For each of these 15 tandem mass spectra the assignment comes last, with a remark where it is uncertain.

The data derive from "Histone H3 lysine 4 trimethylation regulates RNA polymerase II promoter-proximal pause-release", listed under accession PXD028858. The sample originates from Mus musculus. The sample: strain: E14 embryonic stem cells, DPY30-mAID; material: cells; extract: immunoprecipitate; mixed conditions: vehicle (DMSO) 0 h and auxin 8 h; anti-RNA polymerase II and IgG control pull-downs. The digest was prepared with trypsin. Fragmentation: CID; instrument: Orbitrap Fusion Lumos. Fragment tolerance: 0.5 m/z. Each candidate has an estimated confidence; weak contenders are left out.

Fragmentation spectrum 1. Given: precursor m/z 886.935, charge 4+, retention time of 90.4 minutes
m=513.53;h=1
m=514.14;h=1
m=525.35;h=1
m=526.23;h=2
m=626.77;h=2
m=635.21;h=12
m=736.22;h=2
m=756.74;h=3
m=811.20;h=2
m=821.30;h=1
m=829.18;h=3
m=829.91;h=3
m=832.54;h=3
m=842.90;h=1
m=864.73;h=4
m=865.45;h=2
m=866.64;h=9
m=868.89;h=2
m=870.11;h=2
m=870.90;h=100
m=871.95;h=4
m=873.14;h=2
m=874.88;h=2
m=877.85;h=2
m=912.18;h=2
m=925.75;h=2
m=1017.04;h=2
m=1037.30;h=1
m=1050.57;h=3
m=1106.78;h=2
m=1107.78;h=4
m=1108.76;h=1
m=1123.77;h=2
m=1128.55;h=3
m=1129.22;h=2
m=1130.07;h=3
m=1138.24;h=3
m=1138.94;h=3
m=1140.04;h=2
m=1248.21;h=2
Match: [+304.2071]-RPQYSNPPVQGEVM[+15.9949]EGADNQGAGEQ[+0.9840]GRPVR [tentative]; or [+304.2071]-RPQYSNPPVQGEVM[+15.9949]EGADNQ[+0.9840]GAGEQGRPVR [speculative]; or [+304.2071]-RPQYSNPPVQGEVM[+15.9949]EGADN[+0.9840]QGAGEQGRPVR [speculative]
The doubt is over which residue is modified.
Fragment annotation under the best match: 635.21 y12++, 756.74 y15++, 870.90 y25+++, 1050.57 b6, 1248.21 y24++

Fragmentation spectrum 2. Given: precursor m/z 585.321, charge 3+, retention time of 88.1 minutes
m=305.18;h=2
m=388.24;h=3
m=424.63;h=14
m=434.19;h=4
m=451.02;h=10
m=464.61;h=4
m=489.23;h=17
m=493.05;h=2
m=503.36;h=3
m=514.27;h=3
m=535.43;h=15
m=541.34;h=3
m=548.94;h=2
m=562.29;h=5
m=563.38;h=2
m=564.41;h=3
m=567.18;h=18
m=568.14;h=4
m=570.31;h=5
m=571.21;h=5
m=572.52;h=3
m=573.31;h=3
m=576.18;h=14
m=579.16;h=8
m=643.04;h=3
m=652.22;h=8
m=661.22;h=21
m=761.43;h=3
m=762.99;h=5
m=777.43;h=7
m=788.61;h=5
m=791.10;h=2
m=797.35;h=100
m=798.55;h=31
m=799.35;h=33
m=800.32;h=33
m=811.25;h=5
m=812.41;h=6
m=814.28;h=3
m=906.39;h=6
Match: no confident match

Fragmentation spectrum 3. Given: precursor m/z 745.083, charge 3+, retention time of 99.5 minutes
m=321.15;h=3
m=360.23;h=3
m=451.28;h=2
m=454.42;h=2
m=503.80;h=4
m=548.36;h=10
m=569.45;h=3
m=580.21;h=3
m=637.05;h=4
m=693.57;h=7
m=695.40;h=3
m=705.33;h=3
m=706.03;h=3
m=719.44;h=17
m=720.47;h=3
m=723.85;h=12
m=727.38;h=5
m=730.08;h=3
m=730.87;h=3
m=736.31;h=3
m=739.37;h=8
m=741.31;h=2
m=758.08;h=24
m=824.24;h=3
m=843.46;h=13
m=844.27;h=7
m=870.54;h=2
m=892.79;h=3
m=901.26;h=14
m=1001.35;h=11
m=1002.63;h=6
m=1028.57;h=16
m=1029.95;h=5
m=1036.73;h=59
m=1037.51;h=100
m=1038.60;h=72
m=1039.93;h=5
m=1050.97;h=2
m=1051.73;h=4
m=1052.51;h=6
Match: [+304.2071]-QDFETVLLLEPGNK[+304.2071] + a sodium ion in place of a proton (+21.982 Da) (site open) [tentative]
Fragment annotation: 360.23 y4++, 451.28 y1, 548.36 b2 or y2-NH3, 569.45 b7++, 695.40 b3, 705.33 y10++, 719.44 y4, 720.47 y4 13C, 758.08 b10++, 843.46 y12++, 870.54 y5, 901.26 y13++

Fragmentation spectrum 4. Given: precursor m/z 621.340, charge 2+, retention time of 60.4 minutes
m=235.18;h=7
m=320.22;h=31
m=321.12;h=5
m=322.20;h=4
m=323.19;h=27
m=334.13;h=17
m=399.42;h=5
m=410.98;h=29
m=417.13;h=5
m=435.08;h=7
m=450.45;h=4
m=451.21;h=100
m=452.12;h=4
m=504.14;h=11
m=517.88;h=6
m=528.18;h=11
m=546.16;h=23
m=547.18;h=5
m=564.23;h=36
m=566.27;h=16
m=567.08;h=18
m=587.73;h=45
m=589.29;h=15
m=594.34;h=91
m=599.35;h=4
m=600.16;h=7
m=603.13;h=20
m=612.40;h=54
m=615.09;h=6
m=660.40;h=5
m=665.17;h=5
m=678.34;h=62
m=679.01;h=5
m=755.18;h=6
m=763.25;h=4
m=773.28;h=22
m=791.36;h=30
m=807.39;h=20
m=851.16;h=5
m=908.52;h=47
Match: M[+15.9949]SVTEGGIK[+304.2071] [firm]
Molecular formula: C46[13C]7H93N11[15N]2O18S; Calculated mass: 1240.6658 Da; Backbone bonds with an ion: 5 of 8; Stretches of unproven order: M1-S2, G6-I8
Fragment annotation: 235.18 b2, 334.13 b3, 417.13 b4-H2O, 435.08 b4, 451.21 y1, 452.12 y1 13C, 504.14 y7++, 546.16 b5-H2O, 547.18 b5-H2O 13C, 564.23 b5 or y2, 603.13 b6-H2O, 612.40 precursor-H2O++, 678.34 y4, 773.28 b8-H2O, 791.36 b8, 807.39 y5, 908.52 y6

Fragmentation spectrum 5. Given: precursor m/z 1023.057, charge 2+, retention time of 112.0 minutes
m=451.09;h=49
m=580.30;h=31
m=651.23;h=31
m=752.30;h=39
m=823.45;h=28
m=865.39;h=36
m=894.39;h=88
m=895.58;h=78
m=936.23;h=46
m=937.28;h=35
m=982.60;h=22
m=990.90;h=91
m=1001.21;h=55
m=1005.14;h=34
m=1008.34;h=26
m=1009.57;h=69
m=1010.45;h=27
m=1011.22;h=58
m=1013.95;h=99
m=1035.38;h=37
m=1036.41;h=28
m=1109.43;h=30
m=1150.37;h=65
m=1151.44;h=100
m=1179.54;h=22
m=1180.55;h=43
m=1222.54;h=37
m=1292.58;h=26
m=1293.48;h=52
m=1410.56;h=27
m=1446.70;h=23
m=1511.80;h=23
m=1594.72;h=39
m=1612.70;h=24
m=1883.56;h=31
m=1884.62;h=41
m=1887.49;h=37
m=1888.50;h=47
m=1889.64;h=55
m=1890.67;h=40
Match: [+304.2071]-ETTTEAVDAATAEK[+304.2071] [good]
Molecular formula: C74[13C]14H147N17[15N]4O33; Calculated mass: 2044.0821 Da; Backbone bonds with an ion: 8 of 13; Specificity: one end was not made by the enzyme; Stretches of unproven order: E1-E5, A6-V7
Fragment annotation: 451.09 y1, 580.30 y2, 651.23 y3, 752.30 y4, 823.45 y5, 894.39 y6, 1008.34 a7, 1009.57 y7, 1010.45 y7 13C, 1013.95 precursor-H2O++, 1151.44 b8, 1179.54 y9, 1222.54 b9, 1293.48 b10, 1594.72 b13

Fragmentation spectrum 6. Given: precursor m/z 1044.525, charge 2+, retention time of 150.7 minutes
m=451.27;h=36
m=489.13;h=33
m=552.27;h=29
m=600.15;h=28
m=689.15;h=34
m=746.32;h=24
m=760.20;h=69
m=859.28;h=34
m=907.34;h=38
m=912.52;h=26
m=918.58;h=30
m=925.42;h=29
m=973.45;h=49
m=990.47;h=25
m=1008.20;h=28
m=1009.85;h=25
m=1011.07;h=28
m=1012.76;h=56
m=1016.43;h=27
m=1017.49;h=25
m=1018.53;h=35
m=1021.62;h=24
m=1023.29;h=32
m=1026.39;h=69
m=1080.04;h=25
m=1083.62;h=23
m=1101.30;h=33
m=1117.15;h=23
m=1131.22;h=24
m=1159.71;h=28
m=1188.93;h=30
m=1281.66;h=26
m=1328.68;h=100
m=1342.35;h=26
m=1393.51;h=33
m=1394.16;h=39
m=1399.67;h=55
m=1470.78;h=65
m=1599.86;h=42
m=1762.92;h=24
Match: [+304.2071]-ELAQQVQQVAAEYC[+47.9847]R [tentative]
Fragment annotation: 489.13 y3, 600.15 y4-H2O, 689.15 y5, 746.32 b4, 760.20 y6, 859.28 y7, 973.45 b6, 1083.62 b7-H2O, 1328.68 b9, 1342.35 y11, 1399.67 b10, 1470.78 b11, 1599.86 b12, 1762.92 b13

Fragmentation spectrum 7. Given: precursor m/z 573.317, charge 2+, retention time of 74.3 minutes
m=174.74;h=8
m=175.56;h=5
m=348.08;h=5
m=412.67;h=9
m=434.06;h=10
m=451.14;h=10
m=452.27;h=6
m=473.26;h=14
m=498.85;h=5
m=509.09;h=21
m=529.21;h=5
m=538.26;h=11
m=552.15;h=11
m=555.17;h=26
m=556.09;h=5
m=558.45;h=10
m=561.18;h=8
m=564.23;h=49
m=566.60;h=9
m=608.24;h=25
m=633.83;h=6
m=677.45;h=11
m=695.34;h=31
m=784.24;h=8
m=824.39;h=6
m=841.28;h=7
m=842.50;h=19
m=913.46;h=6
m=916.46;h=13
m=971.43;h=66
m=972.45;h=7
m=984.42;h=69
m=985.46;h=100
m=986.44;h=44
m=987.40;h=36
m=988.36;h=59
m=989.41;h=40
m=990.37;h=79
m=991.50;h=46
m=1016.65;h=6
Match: [+304.2071]-GFVSFER [firm]
Molecular formula: C47[13C]7H81N11[15N]2O14; Calculated mass: 1144.6201 Da; Backbone bonds with an ion: 6 of 6; Specificity: one end was not made by the enzyme; Stretches of unproven order: none
Fragment annotation: 434.06 y3-NH3, 451.14 y3, 509.09 b2, 538.26 y4, 564.23 precursor-H2O++, 608.24 b3, 677.45 b4-H2O, 695.34 b4, 784.24 y6, 824.39 b5-H2O, 842.50 b5, 971.43 b6, 972.45 b6 13C

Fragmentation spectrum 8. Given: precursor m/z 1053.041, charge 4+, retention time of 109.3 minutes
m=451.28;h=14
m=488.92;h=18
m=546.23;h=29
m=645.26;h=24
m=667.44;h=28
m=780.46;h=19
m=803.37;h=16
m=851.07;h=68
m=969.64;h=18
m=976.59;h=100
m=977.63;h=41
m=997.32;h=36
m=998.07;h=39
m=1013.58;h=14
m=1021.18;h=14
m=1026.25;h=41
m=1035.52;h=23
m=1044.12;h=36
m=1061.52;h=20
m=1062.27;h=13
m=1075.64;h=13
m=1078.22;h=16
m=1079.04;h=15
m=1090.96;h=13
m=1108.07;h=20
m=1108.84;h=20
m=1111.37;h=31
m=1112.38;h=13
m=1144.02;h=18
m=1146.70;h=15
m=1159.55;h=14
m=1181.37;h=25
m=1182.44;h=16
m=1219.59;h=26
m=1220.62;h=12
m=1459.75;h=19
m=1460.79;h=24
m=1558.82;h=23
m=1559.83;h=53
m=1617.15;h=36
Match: [+304.2071]-N[+0.9840]GQESGVEIGIDTIQFGAPASNGNENEVVPVLSEK[+304.2071] via the M+1 peak [good]; or [+304.2071]-NGQ[+0.9840]ESGVEIGIDTIQFGAPASNGNENEVVPVLSEK[+304.2071] via the M+1 peak [speculative]
Molecular formula: C169[13C]14H293N43[15N]4O65; Calculated mass: 4207.1418 Da; Backbone bonds with an ion: 9 of 34; Stretches of unproven order: N1-I9, G10-F16, P19-V28, P30-V31, S33-E34
Fragment annotation under the best match: 451.28 y1, 488.92 y6++, 667.44 y3, 780.46 y4, 803.37 b5-H2O, 976.59 y6, 977.63 y6 13C, 1026.25 b17++, 1035.52 y17-NH3++ or y17-H2O++, 1044.12 y17++, 1061.52 b18++, 1075.64 y7, 1108.07 y19++, 1219.59 b9, 1220.62 b9 13C, 1617.15 b29++

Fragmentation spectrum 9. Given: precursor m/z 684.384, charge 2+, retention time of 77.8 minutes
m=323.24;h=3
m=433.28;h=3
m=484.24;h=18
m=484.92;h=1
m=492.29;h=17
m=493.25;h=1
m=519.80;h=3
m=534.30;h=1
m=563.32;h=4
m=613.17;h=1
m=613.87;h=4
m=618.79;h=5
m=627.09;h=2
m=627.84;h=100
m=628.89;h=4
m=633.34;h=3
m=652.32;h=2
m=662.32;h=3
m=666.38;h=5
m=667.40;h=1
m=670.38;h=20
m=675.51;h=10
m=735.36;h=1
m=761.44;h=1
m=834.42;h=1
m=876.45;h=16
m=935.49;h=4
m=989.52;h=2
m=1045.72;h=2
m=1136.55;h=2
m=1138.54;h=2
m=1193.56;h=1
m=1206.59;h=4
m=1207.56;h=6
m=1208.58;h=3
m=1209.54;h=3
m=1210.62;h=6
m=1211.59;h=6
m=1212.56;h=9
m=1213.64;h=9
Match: [+304.2071]-QTVQDLFGR [firm]
Molecular formula: C54[13C]7H99N15[15N]2O18; Calculated mass: 1366.7530 Da; Backbone bonds with an ion: 8 of 8; Specificity: one end was not made by the enzyme; Stretches of unproven order: none
Fragment annotation: 433.28 b1, 492.29 y4, 493.25 y4 13C, 534.30 b2, 633.34 b3, 675.51 precursor-H2O++, 761.44 b4, 876.45 b5, 935.49 y8, 989.52 b6, 1136.55 b7, 1193.56 b8

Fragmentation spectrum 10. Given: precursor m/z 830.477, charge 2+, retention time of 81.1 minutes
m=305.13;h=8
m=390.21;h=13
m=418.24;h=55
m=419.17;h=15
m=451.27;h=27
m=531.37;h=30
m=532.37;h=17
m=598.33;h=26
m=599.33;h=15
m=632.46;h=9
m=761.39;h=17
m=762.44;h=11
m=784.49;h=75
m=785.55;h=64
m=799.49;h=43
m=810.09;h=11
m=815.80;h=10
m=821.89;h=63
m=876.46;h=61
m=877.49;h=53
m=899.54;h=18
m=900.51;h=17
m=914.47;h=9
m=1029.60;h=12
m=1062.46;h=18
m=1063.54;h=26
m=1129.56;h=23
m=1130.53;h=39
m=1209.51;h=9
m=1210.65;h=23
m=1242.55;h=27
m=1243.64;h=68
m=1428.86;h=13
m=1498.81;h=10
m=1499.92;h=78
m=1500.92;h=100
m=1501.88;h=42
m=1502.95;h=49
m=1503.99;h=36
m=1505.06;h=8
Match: [+304.2071]-IITEDGEFK[+304.2071] [firm]
Molecular formula: C63[13C]14H124N12[15N]4O23; Calculated mass: 1658.9376 Da; Backbone bonds with an ion: 7 of 8; Specificity: one end was not made by the enzyme; Stretches of unproven order: G6-E7
Fragment annotation: 390.21 a1, 418.24 b1, 419.17 b1 13C, 451.27 y1, 531.37 b2, 598.33 y2, 632.46 b3, 761.39 b4, 784.49 y4, 821.89 precursor-H2O++, 876.46 b5, 899.54 y5, 1062.46 b7, 1129.56 y7, 1209.51 b8, 1242.55 y8

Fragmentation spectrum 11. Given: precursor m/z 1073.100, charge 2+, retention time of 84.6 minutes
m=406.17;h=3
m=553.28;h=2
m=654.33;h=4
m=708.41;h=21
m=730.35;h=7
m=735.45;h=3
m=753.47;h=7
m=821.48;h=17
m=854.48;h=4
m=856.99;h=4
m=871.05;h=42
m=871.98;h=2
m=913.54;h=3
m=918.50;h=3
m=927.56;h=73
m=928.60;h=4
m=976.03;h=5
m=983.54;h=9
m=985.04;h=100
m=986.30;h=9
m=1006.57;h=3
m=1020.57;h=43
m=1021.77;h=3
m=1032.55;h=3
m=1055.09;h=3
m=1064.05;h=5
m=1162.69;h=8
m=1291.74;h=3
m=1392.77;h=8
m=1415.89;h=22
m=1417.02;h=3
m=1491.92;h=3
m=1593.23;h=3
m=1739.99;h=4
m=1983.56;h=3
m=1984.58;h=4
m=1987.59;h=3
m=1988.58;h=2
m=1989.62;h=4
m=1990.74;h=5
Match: [+304.2071]-TFTVTEK[+304.2071]PEVIDAS [firm]
Molecular formula: C84[13C]14H159N17[15N]4O31; Calculated mass: 2144.1862 Da; Backbone bonds with an ion: 11 of 13; Specificity: one end was not made by the enzyme; Stretches of unproven order: P8-E9, V10-I11
Fragment annotation: 406.17 b1, 553.28 b2, 654.33 b3, 708.41 b7++, 730.35 y7, 735.45 b4-H2O, 753.47 b4, 821.48 b9++, 854.48 b5, 927.56 b11++, 983.54 b6, 985.04 b12++, 1020.57 b13++, 1064.05 precursor-H2O++, 1162.69 y8, 1291.74 y9, 1392.77 y10, 1415.89 b7, 1417.02 b7 13C, 1491.92 y11, 1739.99 y13

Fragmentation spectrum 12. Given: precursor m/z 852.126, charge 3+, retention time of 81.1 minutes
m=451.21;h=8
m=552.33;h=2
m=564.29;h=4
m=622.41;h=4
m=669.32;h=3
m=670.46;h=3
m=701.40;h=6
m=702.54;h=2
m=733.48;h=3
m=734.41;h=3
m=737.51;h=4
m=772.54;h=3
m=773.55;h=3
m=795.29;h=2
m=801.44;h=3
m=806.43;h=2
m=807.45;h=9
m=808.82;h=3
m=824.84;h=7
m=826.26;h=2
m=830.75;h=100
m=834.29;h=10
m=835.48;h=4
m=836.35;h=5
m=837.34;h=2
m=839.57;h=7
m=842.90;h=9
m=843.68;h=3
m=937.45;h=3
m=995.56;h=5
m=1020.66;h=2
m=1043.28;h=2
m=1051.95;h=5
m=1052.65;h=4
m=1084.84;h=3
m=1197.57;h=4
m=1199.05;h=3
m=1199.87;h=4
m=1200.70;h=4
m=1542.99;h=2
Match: [+304.2071]-FQQVQEQM[+15.9949]EAEIAHLK[+304.2071] via the M+1 peak [fair]
Fragment annotation: 451.21 y1, 552.33 a2, 564.29 y2, 701.40 y3, 702.54 y3 13C, 772.54 y4, 807.45 b4, 995.56 b14++

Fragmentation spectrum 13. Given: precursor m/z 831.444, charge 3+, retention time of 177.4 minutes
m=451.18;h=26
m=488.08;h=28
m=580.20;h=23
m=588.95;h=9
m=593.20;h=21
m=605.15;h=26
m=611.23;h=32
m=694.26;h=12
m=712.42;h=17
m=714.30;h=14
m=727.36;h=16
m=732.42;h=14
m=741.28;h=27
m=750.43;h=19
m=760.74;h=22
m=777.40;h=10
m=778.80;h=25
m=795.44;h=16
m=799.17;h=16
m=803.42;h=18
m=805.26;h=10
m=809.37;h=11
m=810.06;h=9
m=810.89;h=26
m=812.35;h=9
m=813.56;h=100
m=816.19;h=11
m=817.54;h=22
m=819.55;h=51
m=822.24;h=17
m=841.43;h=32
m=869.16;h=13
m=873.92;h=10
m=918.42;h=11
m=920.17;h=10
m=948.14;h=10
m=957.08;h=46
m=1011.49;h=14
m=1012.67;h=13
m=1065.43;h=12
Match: [+304.2071]-LEQ[+0.9840]ELFSGGNTGINFEK[+304.2071] [good]
Molecular formula: C99[13C]14H176N22[15N]4O36; Calculated mass: 2491.3092 Da; Backbone bonds with an ion: 8 of 16; Stretches of unproven order: L1-E4, S7-T11, G12-I13
Fragment annotation: 451.18 y1, 580.20 y2, 714.30 y11++, 727.36 y3, 732.42 b11-H2O++, 741.28 b11++, 777.40 a4, 805.26 b4, 817.54 b13-H2O++, 841.43 y4, 918.42 b5, 948.14 b15-H2O++, 957.08 b15++, 1011.49 y6, 1065.43 b6

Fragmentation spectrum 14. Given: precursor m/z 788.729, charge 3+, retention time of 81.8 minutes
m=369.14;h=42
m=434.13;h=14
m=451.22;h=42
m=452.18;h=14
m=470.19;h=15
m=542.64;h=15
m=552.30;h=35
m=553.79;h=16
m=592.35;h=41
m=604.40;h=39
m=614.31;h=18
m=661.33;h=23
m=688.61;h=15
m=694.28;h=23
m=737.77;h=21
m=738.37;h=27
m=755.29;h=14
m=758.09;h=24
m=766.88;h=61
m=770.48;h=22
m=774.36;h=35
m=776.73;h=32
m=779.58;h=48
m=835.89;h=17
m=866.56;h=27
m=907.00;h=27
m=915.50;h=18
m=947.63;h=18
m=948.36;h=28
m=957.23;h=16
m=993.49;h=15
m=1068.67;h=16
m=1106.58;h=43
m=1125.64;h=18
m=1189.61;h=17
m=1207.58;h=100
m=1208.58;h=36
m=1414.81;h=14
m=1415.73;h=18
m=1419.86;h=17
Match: [+304.2071]-EM[+15.9949]LPHVGVSDFC[+47.9847]ETK[+304.2071] [tentative]
Fragment annotation: 434.13 b1, 451.22 y1, 452.18 y1 13C, 542.64 b7++, 552.30 y2, 592.35 b8++, 694.28 b3, 758.09 b11-H2O++, 766.88 b11++, 835.89 y12++, 907.00 b13++, 948.36 b14-H2O++, 957.23 b14++ or y14-H2O++

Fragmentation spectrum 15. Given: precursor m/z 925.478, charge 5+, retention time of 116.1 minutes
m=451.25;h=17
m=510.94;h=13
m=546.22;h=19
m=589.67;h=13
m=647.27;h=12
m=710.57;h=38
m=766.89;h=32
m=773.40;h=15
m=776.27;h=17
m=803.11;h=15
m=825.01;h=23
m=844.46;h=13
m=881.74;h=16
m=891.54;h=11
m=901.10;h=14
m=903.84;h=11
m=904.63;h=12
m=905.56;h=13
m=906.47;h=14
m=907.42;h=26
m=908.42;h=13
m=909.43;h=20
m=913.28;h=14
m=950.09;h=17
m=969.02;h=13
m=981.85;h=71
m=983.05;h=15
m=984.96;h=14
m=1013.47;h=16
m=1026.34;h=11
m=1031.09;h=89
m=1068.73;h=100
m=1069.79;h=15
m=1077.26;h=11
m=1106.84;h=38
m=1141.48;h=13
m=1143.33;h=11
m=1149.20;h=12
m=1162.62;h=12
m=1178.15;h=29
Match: [+304.2071]-AGDVEEDASQLIFPK[+304.2071]EFETAETLLNSEVHM[+15.9949]LLEHR via the M+1 peak [good]
Molecular formula: C191[13C]14H323N47[15N]4O67S; Calculated mass: 4621.3507 Da; Backbone bonds with an ion: 9 of 34; Stretches of unproven order: A1-V4, D7-A8, Q10-L11, P14-E16, F17-R35
Fragment annotation: 647.27 b4, 710.57 b11++, 766.89 b12++, 776.27 b5, 905.56 b6, 981.85 y22+++, 1031.09 y23+++, 1068.73 y24+++, 1143.33 y19++, 1149.20 y26+++, 1162.62 y9-NH3, 1178.15 y27+++